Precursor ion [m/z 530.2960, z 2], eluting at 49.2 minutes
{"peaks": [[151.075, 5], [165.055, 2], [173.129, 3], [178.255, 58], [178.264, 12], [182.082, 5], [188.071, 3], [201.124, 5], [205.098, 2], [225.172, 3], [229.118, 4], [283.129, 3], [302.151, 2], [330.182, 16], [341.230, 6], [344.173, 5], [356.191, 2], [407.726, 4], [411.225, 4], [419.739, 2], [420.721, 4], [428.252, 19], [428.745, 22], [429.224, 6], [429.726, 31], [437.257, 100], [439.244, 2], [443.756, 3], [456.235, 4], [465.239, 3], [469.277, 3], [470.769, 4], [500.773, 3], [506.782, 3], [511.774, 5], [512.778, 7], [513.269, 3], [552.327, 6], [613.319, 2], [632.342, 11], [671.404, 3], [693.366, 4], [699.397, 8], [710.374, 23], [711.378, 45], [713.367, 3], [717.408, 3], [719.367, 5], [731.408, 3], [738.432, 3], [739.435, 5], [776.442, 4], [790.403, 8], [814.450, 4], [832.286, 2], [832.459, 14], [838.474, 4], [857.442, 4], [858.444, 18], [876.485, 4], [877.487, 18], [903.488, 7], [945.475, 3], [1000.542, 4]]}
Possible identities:
- RLAPNFRW 90%
PTMs: none
Molecular formula: C50H74N16O10
Monoisotopic mass: 1058.5774 Da
Precursor error: +0.1 ppm
Share of listed intensity explained: 13%
Protein: Protein BEX3 (BEX3, Q00994)
Protein positions: 42-49
Precursor neutral mass: 1058.577 Da
Stretches of unproven order: P4-N5
Explained peaks: y1 (205.098); b3 (341.230); y2-NH3 (344.173); b7-NH3++ (419.739); b7++ (428.252); b5 (552.327); a6 (671.404); b6 (699.397); y5 (719.367); y6 (790.403); b7-NH3 (838.474); y7 (903.488)
Looks chimeric with: LSFPTTKTY, 2+, precursor 529.28. Ions: y1 (182.082); b2 (201.124); y2 (283.129); y3 (411.225); y5 (613.319); y6 (710.374); y7 (857.442); b8 (876.485)

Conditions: The specimen is from Homo sapiens. Sample details: material: brain tumor tissue; clinical group: medulloblastoma; extract: HLA class I immunoprecipitation (W6/32). These are peptides measured without any protease digest. Measured on Orbitrap Fusion Lumos (CID).